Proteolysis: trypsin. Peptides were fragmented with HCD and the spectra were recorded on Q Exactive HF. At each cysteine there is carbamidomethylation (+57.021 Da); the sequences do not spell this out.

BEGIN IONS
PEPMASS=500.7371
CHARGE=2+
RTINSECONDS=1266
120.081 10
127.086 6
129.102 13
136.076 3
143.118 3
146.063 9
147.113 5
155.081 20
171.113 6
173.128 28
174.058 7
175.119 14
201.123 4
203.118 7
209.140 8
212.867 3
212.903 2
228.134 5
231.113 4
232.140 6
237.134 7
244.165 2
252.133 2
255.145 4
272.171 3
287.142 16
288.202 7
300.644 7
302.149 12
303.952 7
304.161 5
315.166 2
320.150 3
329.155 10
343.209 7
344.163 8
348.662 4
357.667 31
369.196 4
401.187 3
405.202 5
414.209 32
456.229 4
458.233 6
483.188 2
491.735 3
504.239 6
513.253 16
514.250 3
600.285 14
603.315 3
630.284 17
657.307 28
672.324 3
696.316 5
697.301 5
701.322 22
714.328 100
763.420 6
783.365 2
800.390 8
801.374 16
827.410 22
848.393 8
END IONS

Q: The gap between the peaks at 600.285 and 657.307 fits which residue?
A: The interval measures 57.022 and matches glycine (G), residue mass 57.021.

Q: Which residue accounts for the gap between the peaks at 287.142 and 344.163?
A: Observed 57.021, residue mass 57.021, matched to glycine (G).

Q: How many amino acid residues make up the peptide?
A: The peptide has 10 residues.

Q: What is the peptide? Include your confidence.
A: [+42.0106]-MLGGSGSHGR
Reliability: very strong, 99%

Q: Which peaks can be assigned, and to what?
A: y1 175.119 | y2 232.140 | y3 369.196 | y4 456.229 | y5 513.253 | y6 600.285 | y6^2 300.644 | y7 657.307 | y7^2 329.155 | y8 714.328 | y8^2 357.667 | y9 827.410 | y9^2 414.209 | b1 174.058 | b2 287.142 | b3 344.163 | b4 401.187 | y7-H2O^2 320.150 | y8-H2O 696.316 | y8-NH3 697.301 | y8-H2O^2 348.662 | y9-H2O^2 405.202 | a1 146.063 | parent-H2O^2 491.735 | LG-CO internal 143.118 | LG internal 171.113 | LGG internal 228.134 | LGGS internal 315.166

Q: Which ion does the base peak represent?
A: The ion at m/z 714.328 is y8, corresponding to the last 8 residues (GGSGSHGR), charge 1+.